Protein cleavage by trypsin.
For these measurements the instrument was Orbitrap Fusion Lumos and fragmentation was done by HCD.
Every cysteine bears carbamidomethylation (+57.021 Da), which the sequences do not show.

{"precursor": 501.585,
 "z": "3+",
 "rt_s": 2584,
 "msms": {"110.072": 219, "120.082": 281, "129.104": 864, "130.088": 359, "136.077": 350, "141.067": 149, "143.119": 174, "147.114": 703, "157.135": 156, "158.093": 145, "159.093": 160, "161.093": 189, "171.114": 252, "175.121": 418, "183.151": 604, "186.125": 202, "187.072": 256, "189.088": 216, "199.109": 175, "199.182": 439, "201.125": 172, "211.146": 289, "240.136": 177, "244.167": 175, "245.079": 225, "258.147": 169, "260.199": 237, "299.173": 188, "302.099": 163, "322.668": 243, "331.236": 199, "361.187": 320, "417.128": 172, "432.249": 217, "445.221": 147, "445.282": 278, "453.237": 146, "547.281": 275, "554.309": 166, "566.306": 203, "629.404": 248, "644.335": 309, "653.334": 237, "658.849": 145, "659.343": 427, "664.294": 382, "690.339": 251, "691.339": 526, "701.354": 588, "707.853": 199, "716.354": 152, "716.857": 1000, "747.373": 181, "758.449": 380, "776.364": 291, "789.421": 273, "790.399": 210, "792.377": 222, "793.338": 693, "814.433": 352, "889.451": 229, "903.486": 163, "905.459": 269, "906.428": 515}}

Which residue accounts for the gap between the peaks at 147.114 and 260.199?
For a gap of 113.085, the match is leucine or isoleucine (L/I), with residue mass 113.084.

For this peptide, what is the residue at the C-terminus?
Lysine, written K.

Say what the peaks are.
129.104 -> y1-H2O | 130.088 -> y1-NH3 | 147.114 -> y1 | 187.072 -> b2 | 260.199 -> y2 | 331.236 -> y3 | 445.282 -> y4 | 629.404 -> y6 | 658.849 -> y12²⁺ | 707.853 -> y13-NH3²⁺ | 716.354 -> y13²⁺ | 758.449 -> y7

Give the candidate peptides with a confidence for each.
ADGEDEKEAINAIK
Conf.: 99%
Also possible: none

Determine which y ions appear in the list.
y1, y2, y3, y4, y6, y7, y12 and y13.

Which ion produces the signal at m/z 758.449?
What appears at m/z 758.449 is y7, namely the last 7 residues (EAINAIK), charge 1+.

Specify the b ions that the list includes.
b2.

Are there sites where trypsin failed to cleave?
The count is 1, after K7.